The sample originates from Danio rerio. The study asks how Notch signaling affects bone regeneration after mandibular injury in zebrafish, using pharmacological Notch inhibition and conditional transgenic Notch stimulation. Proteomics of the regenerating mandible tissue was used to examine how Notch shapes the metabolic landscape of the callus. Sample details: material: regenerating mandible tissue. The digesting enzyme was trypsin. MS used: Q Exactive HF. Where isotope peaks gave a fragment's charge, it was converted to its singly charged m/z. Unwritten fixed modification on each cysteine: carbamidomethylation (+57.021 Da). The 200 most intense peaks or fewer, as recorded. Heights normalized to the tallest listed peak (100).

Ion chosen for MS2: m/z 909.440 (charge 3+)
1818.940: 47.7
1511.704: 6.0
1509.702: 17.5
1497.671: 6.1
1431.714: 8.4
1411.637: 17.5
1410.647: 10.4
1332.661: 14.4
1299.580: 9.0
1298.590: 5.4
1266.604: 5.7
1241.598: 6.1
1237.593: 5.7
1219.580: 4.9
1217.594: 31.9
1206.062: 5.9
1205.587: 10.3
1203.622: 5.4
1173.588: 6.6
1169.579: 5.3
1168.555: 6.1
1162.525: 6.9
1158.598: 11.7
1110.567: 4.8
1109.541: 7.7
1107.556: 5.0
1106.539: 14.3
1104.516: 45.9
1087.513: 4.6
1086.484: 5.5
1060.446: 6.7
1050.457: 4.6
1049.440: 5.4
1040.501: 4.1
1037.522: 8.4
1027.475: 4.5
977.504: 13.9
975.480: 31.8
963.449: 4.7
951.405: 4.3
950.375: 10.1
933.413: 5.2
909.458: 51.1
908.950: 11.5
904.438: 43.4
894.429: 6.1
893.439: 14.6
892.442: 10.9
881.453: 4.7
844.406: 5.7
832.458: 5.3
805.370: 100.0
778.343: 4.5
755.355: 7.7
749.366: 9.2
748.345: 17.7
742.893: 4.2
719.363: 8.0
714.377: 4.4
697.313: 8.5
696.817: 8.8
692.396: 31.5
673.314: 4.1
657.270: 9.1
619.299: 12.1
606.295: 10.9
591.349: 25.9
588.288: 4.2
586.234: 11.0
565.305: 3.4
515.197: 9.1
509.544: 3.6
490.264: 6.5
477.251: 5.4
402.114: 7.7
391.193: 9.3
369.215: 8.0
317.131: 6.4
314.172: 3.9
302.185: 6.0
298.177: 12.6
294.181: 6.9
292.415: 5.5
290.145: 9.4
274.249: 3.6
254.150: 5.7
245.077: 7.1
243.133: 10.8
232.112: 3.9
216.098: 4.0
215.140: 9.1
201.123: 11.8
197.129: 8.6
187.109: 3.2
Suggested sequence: LPSPPVTPGMECSGVIEAVGEEVTDR - near certain, 99%
Calculated mass: 2725.2939 Da
Intensity explained: 48%
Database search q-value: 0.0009
Observed mass: 2725.298 Da
Marked peaks:
| m/z | ion |
|---|---|
| 290.145 | y2 |
| 391.193 | y3 |
| 490.264 | y4 |
| 619.299 | y5 |
| 748.345 | y6 |
| 805.370 | y7 |
| 904.438 | y8 |
| 975.480 | y9 |
| 1104.516 | y10 |
| 1217.594 | y11 |
| 298.177 | b3 |
| 591.349 | b6 |
| 692.396 | b7 |
| 977.504 | b10 |
| 1106.539 | b11 |
| 1266.604 | b12 |
| 1410.647 | b14 |
| 1509.702 | b15 |
| 1206.062 | y23-18^2 |
| 1298.590 | y25-17^2 |
| 197.129 | internal-PV |
| 201.123 | internal-VT |
| 215.140 | internal-IE-28 |
| 243.133 | internal-IE |
| 294.181 | internal-PPV |
| 314.172 | internal-IEA |